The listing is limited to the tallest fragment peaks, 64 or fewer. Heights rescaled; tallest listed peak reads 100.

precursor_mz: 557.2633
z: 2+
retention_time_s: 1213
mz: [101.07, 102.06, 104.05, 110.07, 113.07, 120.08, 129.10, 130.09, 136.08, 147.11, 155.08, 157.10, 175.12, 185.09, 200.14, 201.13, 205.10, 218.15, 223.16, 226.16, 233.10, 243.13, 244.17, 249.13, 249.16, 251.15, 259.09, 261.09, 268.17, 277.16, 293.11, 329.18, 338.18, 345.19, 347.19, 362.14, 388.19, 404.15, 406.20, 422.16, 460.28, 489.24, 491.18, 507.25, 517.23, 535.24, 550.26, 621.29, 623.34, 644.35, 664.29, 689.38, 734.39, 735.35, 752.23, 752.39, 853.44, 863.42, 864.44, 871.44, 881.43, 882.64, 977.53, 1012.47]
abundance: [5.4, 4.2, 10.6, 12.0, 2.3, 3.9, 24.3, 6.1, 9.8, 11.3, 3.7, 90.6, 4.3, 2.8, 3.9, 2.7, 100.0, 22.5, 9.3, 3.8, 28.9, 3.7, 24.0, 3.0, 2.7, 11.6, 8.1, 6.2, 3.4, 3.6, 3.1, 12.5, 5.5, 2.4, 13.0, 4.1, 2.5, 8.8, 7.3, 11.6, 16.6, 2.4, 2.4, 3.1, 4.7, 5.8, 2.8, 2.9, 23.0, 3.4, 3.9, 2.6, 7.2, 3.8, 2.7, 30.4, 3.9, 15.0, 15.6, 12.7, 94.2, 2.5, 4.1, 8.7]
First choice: TMEEYLEAK
Probability: 0.99
Modified residues: none; Error: +5.4 ppm; Intensity explained: 66%; Backbone bonds with an ion: 8 of 8; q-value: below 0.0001; Protein's organism: Acididesulfobacillus acetoxydans; Observed mass: 1112.512 Da
Fragment ions: 102.06 E immonium; 104.05 M immonium; 129.10 y1-H2O; 130.09 y1-NH3; 136.08 Y immonium; 147.11 y1; 200.14 y2-H2O; 201.13 y2-NH3; 205.10 a2; 218.15 y2; 233.10 b2; 243.13 int. LE; 249.16 int. YL-CO; 259.09 int. EE; 261.09 int. ME; 277.16 int. YL; 293.11 int. EY; 329.18 y3-H2O; 347.19 y3; 362.14 b3; 388.19 int. EYL-H2O; 404.15 int. EEY-H2O; 406.20 int. EYL; 422.16 int. EEY; 460.28 y4; 491.18 b4; 535.24 int. EEYL; 623.34 y5; 735.35 y6-NH3; 752.39 y6; 863.42 y7-H2O; 881.43 y7; 1012.47 y8

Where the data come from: The sample was sourced from Acididesulfobacillus acetoxydans. Recorded for this sample: strain: DSM 29876; material: cells; medium: anoxic basal medium with glycerol and yeast extract; time: mid-exponential phase; treatment: nitrate as electron acceptor (20 mM nitrate). Digestion was done with trypsin. Instrument: Orbitrap Exploris 480 (fragmentation by HCD).